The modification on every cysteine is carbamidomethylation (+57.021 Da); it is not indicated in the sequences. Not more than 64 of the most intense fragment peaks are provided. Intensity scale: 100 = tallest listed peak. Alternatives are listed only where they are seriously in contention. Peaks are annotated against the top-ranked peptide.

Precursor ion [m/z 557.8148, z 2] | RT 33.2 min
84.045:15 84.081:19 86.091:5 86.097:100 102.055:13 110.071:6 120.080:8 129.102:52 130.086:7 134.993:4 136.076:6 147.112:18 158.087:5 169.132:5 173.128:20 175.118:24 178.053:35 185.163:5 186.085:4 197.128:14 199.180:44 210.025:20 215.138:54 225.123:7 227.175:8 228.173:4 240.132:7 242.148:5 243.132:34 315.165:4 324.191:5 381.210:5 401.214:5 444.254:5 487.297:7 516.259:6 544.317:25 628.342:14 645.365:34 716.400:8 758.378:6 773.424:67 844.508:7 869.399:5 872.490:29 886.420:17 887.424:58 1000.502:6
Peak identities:
- y1, 175.118
- y4, 487.297
- y5, 544.317
- y6, 645.365
- y7, 716.400
- y8, 773.424
- y9, 872.490
- b2, 243.132
- b2-H2O, 225.123
- b3-H2O, 324.191
- b4-H2O, 381.210
- a1, 102.055
- a2, 215.138
- int. QL, 242.148
- immonium E-H2O, 84.045
- immonium L/I, 86.097
Best hit: ELVGATGAQLR [near certain]
Precursor error: +0.7 ppm
Matched intensity: 50%
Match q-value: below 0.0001
Protein: Iron-sulfur-binding reductase (RAM_47045, A0A9R0UE67)
Neutral mass: 1113.615 Da

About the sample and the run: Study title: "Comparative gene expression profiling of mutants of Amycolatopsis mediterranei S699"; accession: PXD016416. The biological source of the sample is Amycolatopsis mediterranei S699. The sample: material: cells. The peptides result from digestion with trypsin. These spectra were measured on Q Exactive.